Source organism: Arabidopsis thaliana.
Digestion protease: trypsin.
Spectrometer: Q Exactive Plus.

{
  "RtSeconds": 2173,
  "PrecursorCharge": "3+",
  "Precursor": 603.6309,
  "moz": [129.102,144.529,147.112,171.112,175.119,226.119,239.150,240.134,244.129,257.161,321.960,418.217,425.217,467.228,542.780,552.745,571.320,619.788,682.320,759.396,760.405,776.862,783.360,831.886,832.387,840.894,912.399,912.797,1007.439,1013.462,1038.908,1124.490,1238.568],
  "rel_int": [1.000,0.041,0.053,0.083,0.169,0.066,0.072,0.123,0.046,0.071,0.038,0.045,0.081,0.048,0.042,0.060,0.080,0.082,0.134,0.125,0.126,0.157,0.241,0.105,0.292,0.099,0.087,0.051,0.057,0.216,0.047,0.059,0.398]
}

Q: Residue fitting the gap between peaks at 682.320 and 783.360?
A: The residue matching the gap of 101.040 is threonine (T), residue mass 101.048.

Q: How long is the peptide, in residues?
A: Its length is 15 residues.

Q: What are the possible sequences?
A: KQGEKPQTETSQYER (confidence 99%)

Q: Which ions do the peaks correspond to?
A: y10 at 1238.568, y14-NH3++ at 832.387, y6 at 783.360, y8 at 1013.462, y1 at 175.119, y13++ at 776.862, y5 at 682.320, b2-NH3 at 240.134, y14-H2O++ at 831.886, y14++ at 840.894, y7 at 912.399, y10++ at 619.788, b4-H2O at 425.217, b5 at 571.320, b2-H2O at 239.150, b2 at 257.161, internal PQ at 226.119, y9-NH3 at 1124.490, y3 at 467.228

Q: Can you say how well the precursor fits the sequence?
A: Calculated m/z 603.6306 implies an error of +0.5 ppm.

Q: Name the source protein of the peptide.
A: A_IG002N01.4 protein (A_IG002N01.4, O04604), residues 381 to 395; the same sequence is also encoded elsewhere (other genes: 6).